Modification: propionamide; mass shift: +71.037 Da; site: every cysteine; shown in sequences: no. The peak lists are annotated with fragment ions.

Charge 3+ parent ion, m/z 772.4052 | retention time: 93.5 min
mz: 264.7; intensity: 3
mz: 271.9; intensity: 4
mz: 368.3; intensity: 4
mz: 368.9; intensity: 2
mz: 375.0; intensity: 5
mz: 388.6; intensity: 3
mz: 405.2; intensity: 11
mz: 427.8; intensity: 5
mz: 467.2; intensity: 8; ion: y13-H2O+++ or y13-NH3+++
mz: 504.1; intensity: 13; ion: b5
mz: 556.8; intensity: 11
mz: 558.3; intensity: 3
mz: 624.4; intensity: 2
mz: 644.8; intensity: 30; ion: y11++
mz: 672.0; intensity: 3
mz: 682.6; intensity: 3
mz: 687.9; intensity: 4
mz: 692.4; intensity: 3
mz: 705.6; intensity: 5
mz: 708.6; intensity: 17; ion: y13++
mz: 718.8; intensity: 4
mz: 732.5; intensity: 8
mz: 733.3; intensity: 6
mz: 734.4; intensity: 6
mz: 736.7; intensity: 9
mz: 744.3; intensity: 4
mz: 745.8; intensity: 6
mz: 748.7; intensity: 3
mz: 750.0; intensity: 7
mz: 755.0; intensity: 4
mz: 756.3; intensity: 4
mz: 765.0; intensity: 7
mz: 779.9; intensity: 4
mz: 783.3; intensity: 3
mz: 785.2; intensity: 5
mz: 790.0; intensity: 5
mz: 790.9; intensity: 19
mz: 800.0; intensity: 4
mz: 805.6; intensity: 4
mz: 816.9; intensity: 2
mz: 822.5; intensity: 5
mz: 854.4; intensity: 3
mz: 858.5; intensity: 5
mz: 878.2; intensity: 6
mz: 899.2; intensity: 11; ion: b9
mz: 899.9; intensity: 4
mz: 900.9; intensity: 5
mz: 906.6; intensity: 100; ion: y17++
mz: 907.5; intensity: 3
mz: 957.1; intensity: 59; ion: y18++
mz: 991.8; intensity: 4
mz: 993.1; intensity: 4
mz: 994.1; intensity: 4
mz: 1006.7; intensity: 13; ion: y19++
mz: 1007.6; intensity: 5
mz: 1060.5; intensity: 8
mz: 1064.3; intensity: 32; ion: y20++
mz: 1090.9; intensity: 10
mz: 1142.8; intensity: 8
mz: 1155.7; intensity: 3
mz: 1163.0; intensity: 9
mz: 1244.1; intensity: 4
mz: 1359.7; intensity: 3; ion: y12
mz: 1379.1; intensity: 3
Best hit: GMDVTPVAQGAPTPETEFVLKK (90%)
Modified residues: none
Precursor error: +2.5 ppm
Share of listed intensity explained: 51%
Bond coverage: 7 of 21
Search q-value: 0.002
Neutral mass: 2314.194 Da
Order not shown by the fragments: G1-M2, P6-Q9, P12-K22

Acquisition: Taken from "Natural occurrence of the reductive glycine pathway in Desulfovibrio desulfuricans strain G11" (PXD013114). This sample is of Desulfovibrio falkowii origin. Proteins were digested with trypsin. For these measurements the instrument was LTQ Orbitrap and fragmentation was done by CID. Low-resolution MS/MS; allow 0.5 m/z on fragment masses.